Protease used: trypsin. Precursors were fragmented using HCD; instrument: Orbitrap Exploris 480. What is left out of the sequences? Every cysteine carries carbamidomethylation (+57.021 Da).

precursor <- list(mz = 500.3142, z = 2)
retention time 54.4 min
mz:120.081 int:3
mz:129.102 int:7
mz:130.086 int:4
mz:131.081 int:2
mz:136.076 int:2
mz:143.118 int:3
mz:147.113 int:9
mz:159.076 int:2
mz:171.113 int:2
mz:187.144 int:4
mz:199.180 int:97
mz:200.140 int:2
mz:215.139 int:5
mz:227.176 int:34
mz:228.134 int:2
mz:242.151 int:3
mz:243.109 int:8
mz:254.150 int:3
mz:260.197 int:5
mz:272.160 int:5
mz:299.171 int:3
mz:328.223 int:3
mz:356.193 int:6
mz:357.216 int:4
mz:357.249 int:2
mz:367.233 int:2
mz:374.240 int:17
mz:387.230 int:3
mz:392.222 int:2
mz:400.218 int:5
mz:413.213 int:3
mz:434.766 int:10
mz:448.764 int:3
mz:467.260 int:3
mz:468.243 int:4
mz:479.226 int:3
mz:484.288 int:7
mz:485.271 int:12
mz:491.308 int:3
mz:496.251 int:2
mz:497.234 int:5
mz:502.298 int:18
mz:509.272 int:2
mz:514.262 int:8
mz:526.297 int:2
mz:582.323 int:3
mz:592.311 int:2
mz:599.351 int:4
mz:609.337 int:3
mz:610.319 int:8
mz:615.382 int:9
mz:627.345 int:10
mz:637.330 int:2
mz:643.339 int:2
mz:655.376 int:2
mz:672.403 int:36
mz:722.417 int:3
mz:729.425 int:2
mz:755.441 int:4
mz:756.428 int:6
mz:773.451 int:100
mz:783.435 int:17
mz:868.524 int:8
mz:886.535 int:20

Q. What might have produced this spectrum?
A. ILTGIQNLK (prob. 0.99)

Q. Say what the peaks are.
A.
m/z 147.113: y1
m/z 260.197: y2
m/z 374.240: y3
m/z 502.298: y4
m/z 615.382: y5
m/z 672.403: y6
m/z 773.451: y7
m/z 387.230: y7^2
m/z 886.535: y8
m/z 227.176: b2
m/z 328.223: b3
m/z 129.102: y1-18
m/z 130.086: y1-17
m/z 357.216: y3-17
m/z 484.288: y4-18
m/z 485.271: y4-17
m/z 655.376: y6-17
m/z 755.441: y7-18
m/z 756.428: y7-17
m/z 868.524: y8-18
m/z 434.766: y8-18^2
m/z 367.233: b4-18
m/z 722.417: b7-18
m/z 199.180: a2
m/z 491.308: parent-18^2
m/z 131.081: int. TG-28
m/z 143.118: int. GI-28
m/z 159.076: int. TG
m/z 171.113: int. GI
m/z 187.144: int. LT-28
m/z 200.140: int. NL-28
m/z 215.139: int. LT
m/z 228.134: int. NL
m/z 242.151: int. IQ
m/z 243.109: int. QN
m/z 254.150: int. LTG-18
m/z 272.160: int. LTG
m/z 299.171: int. GIQ
m/z 356.193: int. IQN
m/z 400.218: int. TGIQ
m/z 413.213: int. GIQN

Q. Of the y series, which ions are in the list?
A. y1, y2, y3, y4, y5, y6, y7 and y8.